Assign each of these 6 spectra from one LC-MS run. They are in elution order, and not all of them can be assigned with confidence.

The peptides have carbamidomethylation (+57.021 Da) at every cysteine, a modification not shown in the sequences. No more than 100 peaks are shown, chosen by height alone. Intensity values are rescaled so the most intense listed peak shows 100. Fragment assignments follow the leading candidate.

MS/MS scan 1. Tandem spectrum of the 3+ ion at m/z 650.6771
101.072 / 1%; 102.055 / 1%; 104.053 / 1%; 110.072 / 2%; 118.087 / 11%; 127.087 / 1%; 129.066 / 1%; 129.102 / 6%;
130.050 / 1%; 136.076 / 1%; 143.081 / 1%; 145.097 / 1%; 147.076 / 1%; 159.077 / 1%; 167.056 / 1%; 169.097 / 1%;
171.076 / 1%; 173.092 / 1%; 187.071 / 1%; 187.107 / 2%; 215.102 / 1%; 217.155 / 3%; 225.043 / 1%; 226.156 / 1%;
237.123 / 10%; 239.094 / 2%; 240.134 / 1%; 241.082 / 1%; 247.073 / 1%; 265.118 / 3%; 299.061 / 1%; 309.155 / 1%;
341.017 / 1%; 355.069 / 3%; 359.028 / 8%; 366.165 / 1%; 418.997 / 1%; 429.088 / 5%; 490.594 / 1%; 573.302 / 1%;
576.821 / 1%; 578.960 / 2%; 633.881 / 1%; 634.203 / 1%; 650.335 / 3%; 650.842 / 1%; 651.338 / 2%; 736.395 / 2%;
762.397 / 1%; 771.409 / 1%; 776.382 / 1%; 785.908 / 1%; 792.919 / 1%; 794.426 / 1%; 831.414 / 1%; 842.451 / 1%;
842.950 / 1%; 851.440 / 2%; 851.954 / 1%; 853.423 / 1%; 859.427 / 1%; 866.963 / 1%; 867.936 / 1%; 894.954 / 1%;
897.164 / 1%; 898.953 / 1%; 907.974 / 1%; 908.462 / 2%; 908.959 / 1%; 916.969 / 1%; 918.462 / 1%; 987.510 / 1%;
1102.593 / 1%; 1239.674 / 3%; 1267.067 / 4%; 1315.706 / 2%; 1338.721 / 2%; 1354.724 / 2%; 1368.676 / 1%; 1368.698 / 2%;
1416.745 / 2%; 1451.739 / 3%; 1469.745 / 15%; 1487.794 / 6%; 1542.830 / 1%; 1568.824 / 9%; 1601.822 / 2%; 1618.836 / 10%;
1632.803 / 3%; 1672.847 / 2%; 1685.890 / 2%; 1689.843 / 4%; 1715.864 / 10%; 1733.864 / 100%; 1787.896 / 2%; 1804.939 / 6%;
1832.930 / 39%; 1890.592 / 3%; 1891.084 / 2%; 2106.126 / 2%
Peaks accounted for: 102.055 [imm. E], 104.053 [imm. M], 110.072 [imm. H], 118.087 [y1+], 136.076 [imm. Y], 145.097 [int TA-CO], 173.092 [int TA], 187.107 [int DV-CO], 215.102 [int DV], 217.155 [y2+], 237.123 [a2+], 247.073 [int MD], 265.118 [b2+], 366.165 [b3+], 908.462 [b16-NH3++], 908.959 [b16-NH3++ isotope], 916.969 [b16++], 1102.593 [y10-NH3+], 1315.706 [b11+], 1487.794 [b13+], 1601.822 [b14-NH3+], 1618.836 [b14+], 1685.890 [y15+], 1715.864 [b15-H2O+], 1733.864 [b15+], 1804.939 [a16+], 1832.930 [b16+]
Sequence: TYTEHAKRKTVTAMDVV
Reliability: 99%
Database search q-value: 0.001

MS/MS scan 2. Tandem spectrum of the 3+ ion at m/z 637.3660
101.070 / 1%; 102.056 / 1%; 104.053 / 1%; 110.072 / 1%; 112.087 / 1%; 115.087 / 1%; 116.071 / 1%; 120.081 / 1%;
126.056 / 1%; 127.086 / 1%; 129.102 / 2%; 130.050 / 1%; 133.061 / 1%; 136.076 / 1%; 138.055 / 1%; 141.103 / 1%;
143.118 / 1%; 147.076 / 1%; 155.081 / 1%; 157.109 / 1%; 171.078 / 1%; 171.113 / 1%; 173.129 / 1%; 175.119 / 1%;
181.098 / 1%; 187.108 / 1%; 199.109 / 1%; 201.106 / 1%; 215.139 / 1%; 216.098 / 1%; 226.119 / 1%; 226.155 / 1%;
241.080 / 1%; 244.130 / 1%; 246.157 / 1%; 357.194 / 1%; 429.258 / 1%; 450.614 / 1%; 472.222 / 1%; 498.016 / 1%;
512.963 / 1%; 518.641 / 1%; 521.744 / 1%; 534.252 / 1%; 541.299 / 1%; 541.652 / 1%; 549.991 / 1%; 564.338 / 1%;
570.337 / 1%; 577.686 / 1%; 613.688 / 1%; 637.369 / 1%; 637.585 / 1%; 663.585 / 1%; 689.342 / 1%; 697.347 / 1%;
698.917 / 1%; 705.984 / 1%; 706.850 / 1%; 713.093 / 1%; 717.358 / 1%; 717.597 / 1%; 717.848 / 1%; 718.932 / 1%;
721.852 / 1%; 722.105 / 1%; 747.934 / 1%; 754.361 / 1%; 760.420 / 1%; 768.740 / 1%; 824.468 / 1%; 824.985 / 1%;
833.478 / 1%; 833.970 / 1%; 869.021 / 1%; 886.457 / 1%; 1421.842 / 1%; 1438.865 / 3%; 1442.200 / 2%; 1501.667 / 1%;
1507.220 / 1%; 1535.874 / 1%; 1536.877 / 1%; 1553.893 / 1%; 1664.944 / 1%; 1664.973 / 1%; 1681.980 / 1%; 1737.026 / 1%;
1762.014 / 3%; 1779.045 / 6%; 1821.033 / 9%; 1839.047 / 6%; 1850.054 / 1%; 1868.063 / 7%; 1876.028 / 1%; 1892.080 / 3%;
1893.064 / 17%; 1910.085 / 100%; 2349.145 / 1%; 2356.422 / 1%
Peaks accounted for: 101.070 [imm. Q], 102.056 [imm. E], 104.053 [imm. M], 112.087 [imm. R-NH3], 201.106 [a2+], 246.157 [y2+], 357.194 [b3+], 429.258 [y7++], 472.222 [b4+], 637.369 [parent+++], 824.468 [b14-NH3++], 1421.842 [y12-NH3+], 1438.865 [y12+], 1535.874 [b13+], 1536.877 [b13+ isotope], 1553.893 [y13+], 1664.944 [b14+], 1664.973 [y14-NH3+], 1681.980 [y14+], 1762.014 [y15-NH3+], 1779.045 [y15+], 1821.033 [b15+], 1910.085 [parent+]
Sequence: MPKDIQLARRIRGERA
Reliability: 90%
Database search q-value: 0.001

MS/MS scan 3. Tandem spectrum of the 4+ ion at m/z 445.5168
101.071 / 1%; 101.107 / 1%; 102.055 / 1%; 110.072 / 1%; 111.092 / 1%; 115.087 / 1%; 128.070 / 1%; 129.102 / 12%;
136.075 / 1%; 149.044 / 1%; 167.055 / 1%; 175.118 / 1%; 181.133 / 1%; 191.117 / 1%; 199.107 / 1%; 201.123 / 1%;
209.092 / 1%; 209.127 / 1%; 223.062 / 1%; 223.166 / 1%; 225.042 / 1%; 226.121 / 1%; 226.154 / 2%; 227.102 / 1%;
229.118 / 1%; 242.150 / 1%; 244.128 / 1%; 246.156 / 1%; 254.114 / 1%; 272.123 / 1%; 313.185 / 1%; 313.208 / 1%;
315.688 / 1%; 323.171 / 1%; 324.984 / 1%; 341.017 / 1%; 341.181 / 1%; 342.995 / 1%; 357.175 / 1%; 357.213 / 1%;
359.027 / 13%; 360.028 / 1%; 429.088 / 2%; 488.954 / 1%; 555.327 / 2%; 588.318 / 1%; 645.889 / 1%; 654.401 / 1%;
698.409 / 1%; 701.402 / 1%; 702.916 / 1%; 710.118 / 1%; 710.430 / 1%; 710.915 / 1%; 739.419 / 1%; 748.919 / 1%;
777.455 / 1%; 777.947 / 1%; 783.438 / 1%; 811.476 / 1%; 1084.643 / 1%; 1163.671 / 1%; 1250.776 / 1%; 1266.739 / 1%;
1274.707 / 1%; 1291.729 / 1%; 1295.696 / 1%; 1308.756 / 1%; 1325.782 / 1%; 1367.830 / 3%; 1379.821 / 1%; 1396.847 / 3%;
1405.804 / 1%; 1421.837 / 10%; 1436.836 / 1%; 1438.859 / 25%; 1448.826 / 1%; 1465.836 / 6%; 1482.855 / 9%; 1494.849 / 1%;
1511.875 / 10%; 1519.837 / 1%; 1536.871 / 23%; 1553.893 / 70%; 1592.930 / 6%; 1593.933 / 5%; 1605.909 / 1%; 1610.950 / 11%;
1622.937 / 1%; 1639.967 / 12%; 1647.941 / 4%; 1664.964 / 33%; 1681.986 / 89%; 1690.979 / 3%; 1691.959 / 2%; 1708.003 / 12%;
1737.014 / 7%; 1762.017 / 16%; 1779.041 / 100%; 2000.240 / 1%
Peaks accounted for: 101.071 [imm. Q], 101.107 [imm. K], 102.055 [imm. E], 201.123 [int DI-CO], 209.127 [b2-NH3+], 226.154 [b2+], 229.118 [int DI], 242.150 [int IQ], 244.128 [int KD], 246.156 [y2+], 313.185 [a3+], 313.208 [int RR], 323.171 [b3-H2O+], 341.181 [b3+], 357.175 [int DIQ], 357.213 [int KDI], 588.318 [y5+], 654.401 [y11-H2O++], 701.402 [y6+], 777.455 [y13++], 1084.643 [y9+], 1308.756 [y11-NH3+], 1325.782 [y11+], 1421.837 [y12-NH3+], 1438.859 [y12+], 1536.871 [y13-NH3+], 1553.893 [y13+], 1664.964 [y14-NH3+], 1681.986 [y14+], 1779.041 [parent+]
Sequence: PKDIQLARRIRGERA
Reliability: 60%

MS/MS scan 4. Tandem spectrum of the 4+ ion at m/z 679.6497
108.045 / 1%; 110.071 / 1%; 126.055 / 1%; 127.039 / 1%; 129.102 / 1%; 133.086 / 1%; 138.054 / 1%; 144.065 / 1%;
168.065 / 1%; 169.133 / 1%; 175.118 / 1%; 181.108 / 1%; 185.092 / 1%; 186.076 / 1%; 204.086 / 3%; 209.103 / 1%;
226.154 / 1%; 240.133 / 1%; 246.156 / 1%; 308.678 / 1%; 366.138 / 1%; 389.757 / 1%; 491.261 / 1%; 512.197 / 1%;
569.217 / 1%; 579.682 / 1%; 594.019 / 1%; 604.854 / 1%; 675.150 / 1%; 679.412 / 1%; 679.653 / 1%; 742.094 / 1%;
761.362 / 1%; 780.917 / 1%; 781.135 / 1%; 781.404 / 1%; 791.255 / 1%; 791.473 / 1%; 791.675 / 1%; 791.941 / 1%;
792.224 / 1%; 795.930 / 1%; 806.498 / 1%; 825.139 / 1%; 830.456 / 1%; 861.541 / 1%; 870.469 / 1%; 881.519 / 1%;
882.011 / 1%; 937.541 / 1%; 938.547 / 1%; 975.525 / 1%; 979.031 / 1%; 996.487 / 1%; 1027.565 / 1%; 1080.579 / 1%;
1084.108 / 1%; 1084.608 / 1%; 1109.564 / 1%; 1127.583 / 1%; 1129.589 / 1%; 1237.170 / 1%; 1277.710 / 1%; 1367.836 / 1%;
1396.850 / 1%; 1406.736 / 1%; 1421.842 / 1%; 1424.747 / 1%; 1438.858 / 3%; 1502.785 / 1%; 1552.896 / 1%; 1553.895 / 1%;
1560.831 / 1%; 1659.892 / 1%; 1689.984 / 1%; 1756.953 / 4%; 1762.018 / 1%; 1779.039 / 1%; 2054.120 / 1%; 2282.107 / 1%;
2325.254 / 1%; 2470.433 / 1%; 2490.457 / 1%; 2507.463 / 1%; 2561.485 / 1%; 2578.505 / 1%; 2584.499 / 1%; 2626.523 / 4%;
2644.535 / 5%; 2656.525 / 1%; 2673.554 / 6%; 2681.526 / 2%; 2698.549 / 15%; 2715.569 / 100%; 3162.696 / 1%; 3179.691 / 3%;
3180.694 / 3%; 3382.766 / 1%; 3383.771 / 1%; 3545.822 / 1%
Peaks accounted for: 110.071 [imm. H], 181.108 [a2+], 209.103 [b2+], 246.156 [y2+], 675.150 [parent-H2O++++], 679.653 [parent++++], 781.135 [b20+++], 806.498 [b7+], 881.519 [y15-NH3++], 937.541 [b8+], 938.547 [b8+ isotope], 1277.710 [b11+], 1421.842 [y12-NH3+], 1438.858 [y12+], 1553.895 [y13+], 1762.018 [y15-NH3+], 1779.039 [y15+], 2470.433 [b21+], 2490.457 [y21-NH3+], 2507.463 [y21+], 2561.485 [y22-NH3+], 2578.505 [y22+], 2626.523 [b22+], 2715.569 [parent+]
Sequence: HAKRVTIMPKDIQLARRIRGERA
Reliability: 60%

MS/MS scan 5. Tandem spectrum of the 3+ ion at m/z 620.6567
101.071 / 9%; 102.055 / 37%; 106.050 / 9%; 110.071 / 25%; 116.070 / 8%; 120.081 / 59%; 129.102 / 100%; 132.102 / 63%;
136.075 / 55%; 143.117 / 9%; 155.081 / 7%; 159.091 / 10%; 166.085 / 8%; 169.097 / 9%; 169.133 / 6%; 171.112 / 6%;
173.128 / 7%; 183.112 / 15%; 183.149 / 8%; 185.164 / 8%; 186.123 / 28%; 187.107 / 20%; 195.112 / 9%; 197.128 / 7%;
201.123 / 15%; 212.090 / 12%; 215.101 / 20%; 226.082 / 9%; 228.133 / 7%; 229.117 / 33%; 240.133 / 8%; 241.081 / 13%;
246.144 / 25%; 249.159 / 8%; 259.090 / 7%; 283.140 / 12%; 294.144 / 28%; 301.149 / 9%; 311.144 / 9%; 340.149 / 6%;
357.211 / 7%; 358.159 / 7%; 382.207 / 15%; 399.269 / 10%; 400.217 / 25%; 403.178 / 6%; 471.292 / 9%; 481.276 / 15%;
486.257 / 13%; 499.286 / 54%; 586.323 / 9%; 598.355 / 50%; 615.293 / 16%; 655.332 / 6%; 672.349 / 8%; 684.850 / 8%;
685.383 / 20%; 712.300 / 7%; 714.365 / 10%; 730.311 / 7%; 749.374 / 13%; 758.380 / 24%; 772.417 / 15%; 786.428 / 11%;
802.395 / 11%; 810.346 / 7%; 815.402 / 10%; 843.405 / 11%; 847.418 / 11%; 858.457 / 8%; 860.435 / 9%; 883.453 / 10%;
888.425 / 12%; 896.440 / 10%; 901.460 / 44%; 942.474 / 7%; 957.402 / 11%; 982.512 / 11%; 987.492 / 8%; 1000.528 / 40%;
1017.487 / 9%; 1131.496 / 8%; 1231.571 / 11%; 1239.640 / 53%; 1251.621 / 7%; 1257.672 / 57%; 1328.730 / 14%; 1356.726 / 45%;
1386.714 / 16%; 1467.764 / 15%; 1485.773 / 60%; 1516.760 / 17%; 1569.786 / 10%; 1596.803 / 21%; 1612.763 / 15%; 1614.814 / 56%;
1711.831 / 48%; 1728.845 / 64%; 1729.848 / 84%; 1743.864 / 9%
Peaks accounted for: 102.055 [imm. E], 132.102 [y1+], 186.123 [int GK], 187.107 [a2+], 215.101 [b2+], 228.133 [y2-H2O+], 229.117 [y2-NH3+], 241.081 [int EE-H2O], 246.144 [y2+], 259.090 [int EE], 301.149 [int DGK], 357.211 [int EVK], 358.159 [y3-NH3+], 382.207 [b4-H2O+], 400.217 [b4+], 403.178 [int VSSE], 471.292 [a5+], 481.276 [b5-H2O+], 486.257 [int EVKE], 499.286 [b5+], 598.355 [b6+], 685.383 [b7+], 772.417 [b8+], 843.405 [y7-NH3+], 860.435 [y7+], 883.453 [b9-H2O+], 901.460 [b9+], 942.474 [y8-NH3+], 982.512 [b10-H2O+], 1000.528 [b10+], 1257.672 [b12+], 1328.730 [a13+], 1356.726 [b13+], 1467.764 [b14-H2O+], 1485.773 [b14+], 1596.803 [b15-H2O+], 1614.814 [b15+], 1711.831 [b16-NH3+], 1728.845 [b16+], 1729.848 [b16+ isotope], 1743.864 [y16-NH3+]
Sequence: VDGKVVSSEVKEVEENI
Reliability: 99%
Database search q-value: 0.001

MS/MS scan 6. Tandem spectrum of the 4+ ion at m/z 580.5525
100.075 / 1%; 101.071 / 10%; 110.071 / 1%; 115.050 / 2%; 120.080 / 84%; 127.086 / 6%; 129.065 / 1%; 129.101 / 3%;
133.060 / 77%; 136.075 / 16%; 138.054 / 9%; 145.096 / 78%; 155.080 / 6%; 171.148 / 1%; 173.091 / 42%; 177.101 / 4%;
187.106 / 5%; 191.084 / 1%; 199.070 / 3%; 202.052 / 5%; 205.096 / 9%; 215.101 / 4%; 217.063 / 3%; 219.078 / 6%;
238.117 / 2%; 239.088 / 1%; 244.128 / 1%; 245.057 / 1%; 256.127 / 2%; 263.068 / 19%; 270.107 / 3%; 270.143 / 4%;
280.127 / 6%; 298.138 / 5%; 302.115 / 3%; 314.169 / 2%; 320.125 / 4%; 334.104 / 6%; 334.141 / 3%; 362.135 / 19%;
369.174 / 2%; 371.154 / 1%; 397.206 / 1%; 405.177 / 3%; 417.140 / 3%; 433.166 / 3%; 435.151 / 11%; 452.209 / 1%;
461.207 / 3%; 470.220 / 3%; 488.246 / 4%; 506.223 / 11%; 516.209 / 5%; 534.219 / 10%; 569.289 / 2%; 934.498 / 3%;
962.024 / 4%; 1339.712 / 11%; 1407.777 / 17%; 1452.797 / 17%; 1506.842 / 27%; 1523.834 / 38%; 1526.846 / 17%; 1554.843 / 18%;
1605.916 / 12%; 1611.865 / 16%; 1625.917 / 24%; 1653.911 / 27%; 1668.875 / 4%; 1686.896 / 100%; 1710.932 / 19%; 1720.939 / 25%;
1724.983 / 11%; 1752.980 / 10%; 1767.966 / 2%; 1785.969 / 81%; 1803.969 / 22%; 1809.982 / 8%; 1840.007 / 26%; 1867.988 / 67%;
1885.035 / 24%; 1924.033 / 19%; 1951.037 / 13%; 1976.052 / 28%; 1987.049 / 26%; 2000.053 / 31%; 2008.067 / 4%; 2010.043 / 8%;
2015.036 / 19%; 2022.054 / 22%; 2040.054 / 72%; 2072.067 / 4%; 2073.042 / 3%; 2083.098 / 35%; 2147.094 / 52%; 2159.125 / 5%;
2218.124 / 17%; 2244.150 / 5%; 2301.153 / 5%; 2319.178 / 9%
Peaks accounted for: 101.071 [imm. Q], 115.050 [y2-H2O+], 120.080 [imm. F], 133.060 [y2+], 136.075 [imm. Y], 145.096 [a2+], 155.080 [b2-H2O+], 173.091 [b2+], 177.101 [int GF-CO], 187.106 [int DV-CO], 191.084 [int AM(ox)-CO], 205.096 [int GF], 215.101 [int DV], 219.078 [int AM(ox)], 256.127 [b3-CH4SO+], 263.068 [int M(ox)D], 280.127 [y3+], 302.115 [b3-H2O+], 314.169 [int DVV], 320.125 [b3+], 334.104 [int AM(ox)D], 362.135 [int M(ox)DV], 371.154 [b4-CH4SO+], 417.140 [b4-H2O+], 435.151 [b4+], 461.207 [int M(ox)DVV], 470.220 [b5-CH4SO+], 506.223 [a5+], 516.209 [b5-H2O+], 534.219 [b5+], 569.289 [b6-CH4SO+], 934.498 [y17-NH3++], 1339.712 [y12+], 1452.797 [y13+], 1523.834 [y14+], 1668.875 [y15-H2O+], 1686.896 [y15+], 1767.966 [y16-H2O+], 1785.969 [y16+], 1885.035 [y17+], 1976.052 [b18-CH4SO+], 2000.053 [y18+], 2022.054 [b18-H2O+], 2040.054 [b18+], 2083.098 [y19-CH4SO+], 2147.094 [y19+], 2218.124 [y20+], 2244.150 [b20+], 2319.178 [parent+]
Sequence: TAM(ox)DVVYALKRQGRTLYGFGG
Reliability: 99%
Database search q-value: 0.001

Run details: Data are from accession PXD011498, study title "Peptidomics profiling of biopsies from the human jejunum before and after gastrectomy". Species sampled: Homo sapiens. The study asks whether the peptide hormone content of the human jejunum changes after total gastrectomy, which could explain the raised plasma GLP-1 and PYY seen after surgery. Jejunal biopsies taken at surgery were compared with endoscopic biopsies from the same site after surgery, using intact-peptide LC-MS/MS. Sample details: material: jejunum biopsy tissue; extract: peptides, guanidine HCl homogenate, acetonitrile precipitation, HLB solid phase extraction, reduced and alkylated. Data were acquired on peptides that had not been treated with a protease. Instrument: Q Exactive.